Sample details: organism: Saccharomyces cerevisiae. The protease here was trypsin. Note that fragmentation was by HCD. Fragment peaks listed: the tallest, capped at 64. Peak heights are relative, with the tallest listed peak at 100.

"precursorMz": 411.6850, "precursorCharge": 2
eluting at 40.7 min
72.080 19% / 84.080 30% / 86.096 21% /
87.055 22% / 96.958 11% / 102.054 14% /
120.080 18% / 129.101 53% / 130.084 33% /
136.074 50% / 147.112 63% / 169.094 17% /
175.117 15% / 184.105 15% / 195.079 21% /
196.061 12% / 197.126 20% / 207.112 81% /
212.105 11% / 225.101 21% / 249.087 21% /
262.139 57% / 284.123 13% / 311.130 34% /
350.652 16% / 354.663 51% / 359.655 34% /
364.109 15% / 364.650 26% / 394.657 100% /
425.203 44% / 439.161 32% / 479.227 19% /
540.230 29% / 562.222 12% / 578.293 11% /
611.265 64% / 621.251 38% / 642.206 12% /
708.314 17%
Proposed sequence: NPADYDK (prob. 0.99)
Modified residues: none
Formula: C35H51N9O14
Calculated monoisotopic mass: 821.3555 Da
Precursor error: -0.1 ppm
Intensity explained: 48%
Cleavages seen: 6 of 6
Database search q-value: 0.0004
Order not fixed by the main ion series: none
Peak annotations:
147.112 y(1)
262.139 y(2)
425.203 y(3)
540.230 y(4)
611.265 y(5)
708.314 y(6)
354.663 y(6)(2+)
212.105 b(2)
129.101 y(1)-H2O
130.084 y(1)-NH3
195.079 b(2)-NH3
87.055 a(1)
184.105 a(2)
284.123 internal-PAD
84.080 imm(K-NH3)
136.074 imm(Y)